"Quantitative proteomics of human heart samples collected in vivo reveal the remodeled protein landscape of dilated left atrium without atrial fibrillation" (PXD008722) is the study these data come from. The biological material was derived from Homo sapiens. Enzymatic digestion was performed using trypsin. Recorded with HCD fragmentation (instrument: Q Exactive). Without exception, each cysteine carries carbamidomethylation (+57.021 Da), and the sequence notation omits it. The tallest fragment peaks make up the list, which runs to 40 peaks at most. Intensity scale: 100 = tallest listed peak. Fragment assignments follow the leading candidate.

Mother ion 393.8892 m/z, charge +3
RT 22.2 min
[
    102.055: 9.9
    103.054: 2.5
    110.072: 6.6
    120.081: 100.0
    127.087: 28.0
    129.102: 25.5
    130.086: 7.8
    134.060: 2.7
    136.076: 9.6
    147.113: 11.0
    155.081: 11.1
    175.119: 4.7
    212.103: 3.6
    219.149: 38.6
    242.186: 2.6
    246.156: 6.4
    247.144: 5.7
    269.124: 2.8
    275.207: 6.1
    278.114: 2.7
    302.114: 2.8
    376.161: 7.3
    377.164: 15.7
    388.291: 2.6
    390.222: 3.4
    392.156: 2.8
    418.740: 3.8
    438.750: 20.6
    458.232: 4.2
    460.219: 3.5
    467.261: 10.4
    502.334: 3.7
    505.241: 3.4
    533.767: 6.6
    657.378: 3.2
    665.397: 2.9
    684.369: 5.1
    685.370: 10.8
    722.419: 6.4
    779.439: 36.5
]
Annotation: 147.113 y1; 275.207 y2; 388.291 y3; 502.334 y4; 665.397 y5; 722.419 y6; 779.439 y7; 390.222 y7²⁺; 438.750 y8²⁺; 467.261 y9²⁺; 247.144 b2; 129.102 y1-H2O; 130.086 y1-NH3; 219.149 a2; 127.087 int. GP-CO; 155.081 int. GP; 212.103 int. GPG; 242.186 int. LK; 269.124 int. GPGG; 278.114 int. YN; 392.156 int. GGYN; 120.081 F immonium; 136.076 Y immonium
ID: FVGPGGYNLKK
Match probability: 0.99
Molecular formula: C56H86N14O14; Precursor error: +0.8 ppm; Matched intensity: 78%; Cleavages seen: 9 of 10; Species: Homo sapiens; Measured neutral mass: 1178.646 Da